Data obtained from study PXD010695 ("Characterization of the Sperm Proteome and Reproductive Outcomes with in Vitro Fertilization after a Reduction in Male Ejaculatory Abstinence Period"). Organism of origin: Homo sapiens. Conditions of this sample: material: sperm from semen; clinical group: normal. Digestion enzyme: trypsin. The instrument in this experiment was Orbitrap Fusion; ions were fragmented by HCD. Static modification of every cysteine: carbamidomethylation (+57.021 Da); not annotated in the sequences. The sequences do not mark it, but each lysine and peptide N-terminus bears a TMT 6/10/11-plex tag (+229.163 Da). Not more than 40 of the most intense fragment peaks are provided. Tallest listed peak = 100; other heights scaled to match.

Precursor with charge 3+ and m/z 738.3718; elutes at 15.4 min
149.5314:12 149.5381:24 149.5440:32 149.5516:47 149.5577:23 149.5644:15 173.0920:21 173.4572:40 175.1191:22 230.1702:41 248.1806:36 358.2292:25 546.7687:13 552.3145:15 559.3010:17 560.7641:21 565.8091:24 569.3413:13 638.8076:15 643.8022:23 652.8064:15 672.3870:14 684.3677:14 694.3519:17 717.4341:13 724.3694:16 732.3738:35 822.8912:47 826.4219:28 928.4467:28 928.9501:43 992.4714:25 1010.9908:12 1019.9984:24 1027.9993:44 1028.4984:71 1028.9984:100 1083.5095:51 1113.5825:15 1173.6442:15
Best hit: QGGSIGSGTRPCPCPPLSR (90%)
Modified residues: only the fixed ones
Elemental formula: C88[13C]4H154N29[15N]O29S2
Intensity explained: 43%
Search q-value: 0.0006
Protein match: Coiled-coil domain-containing protein 188 (CCDC188, H7C350)
Protein positions: 118-136
Taxon: Homo sapiens
Assignments: 175.1191 is y1, 230.1702 is whole tag, 358.2292 is b1, 552.3145 is y5-NH3, 559.3010 is b4, 565.8091 is b10^2, 569.3413 is y5, 672.3870 is b5, 694.3519 is b12^2, 732.3738 is precursor-H2O^3, 822.8912 is b14^2, 826.4219 is y7, 928.4467 is y18^2, 928.9501 is y18^2 iso1, 1010.9908 is b18-H2O^2, 1019.9984 is b18^2, 1083.5095 is y9, 1113.5825 is b10-NH3